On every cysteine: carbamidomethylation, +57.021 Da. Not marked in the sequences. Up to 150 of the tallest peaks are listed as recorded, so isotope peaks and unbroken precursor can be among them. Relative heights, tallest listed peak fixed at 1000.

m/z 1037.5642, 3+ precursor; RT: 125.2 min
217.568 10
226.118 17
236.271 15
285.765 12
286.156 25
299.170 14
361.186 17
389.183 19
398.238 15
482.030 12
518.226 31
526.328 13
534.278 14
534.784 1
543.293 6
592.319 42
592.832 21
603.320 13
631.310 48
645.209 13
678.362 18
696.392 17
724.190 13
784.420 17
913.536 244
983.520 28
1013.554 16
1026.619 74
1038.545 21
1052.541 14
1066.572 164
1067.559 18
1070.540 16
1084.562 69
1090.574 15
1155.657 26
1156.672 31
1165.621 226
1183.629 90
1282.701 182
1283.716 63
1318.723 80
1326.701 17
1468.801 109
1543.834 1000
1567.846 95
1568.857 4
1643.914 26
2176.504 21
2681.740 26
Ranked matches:
1) IGQVKDDNITVVWVPGAYELPLATEALAK (prob. 90%)
Monoisotopic mass: 3109.6700 Da
Precursor error: +0.3 ppm
Share of listed intensity explained: 77%
Bond coverage: 12 of 28
Measured neutral mass: 3109.671 Da
Assignments: 913.536 y9, 1026.619 y10, 1155.657 y11, 1318.723 y12, 1543.834 y15, 299.170 b3, 398.238 b4, 526.328 b5, 983.520 b9, 1084.562 b10, 1183.629 b11, 592.319 b11^2, 1282.701 b12, 1567.846 b14, 784.420 b14^2, 534.278 b10-NH3^2, 1165.621 b11-H2O, 1090.574 b20-H2O^2, 226.118 int. PGA, 286.156 int. VW, 389.183 int. PGAY, 518.226 int. PGAYE, 631.310 int. PGAYEL, 534.784 b10-NH3^2 M+1, 1568.857 b14 M+1

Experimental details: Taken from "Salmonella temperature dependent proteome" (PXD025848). Sampled organism(s): Salmonella enterica subsp. enterica serovar Typhimurium str. 14028S. The sample: strain: 14028s (NCTC 12023); genotype: wild type; material: whole cell lysate; treatment: growth temperature 20 °C; medium: LB medium. Digestion: trypsin. Which instrument? Q Exactive.